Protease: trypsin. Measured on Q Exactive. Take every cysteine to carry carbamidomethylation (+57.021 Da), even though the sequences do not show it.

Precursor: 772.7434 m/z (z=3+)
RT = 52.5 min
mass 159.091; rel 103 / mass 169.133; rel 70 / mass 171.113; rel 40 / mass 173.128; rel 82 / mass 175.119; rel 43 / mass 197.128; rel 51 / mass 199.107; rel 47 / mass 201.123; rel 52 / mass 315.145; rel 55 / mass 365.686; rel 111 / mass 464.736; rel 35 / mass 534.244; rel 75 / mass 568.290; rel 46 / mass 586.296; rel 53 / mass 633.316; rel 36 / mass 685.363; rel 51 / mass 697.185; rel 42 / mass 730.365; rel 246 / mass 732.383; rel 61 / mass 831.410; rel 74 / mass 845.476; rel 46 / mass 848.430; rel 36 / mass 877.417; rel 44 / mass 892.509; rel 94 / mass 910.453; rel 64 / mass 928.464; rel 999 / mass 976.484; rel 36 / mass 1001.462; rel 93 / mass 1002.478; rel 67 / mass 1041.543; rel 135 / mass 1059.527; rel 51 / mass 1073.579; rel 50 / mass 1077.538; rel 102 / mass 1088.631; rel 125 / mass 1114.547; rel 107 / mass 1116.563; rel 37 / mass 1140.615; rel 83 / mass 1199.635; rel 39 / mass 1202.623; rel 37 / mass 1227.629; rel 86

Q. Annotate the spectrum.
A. 159.091 imm. W, 169.133 int. PV-CO, 171.113 int. AV, 173.128 a2, 175.119 y1, 197.128 int. PV, 199.107 int. PT, 201.123 b2, 315.145 int. WQ, 365.686 y6++, 464.736 y8++, 534.244 y4, 568.290 b5-H2O, 586.296 b5, 633.316 y5, 685.363 b6, 730.365 y6, 831.410 y7, 848.430 b7, 910.453 y8-H2O, 928.464 y8, 1041.543 y9, 1059.527 b10-H2O, 1077.538 b10, 1140.615 y10

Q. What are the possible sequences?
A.
#1 SIWQAVYTAGVVLPTPVAQCR | firm, 99%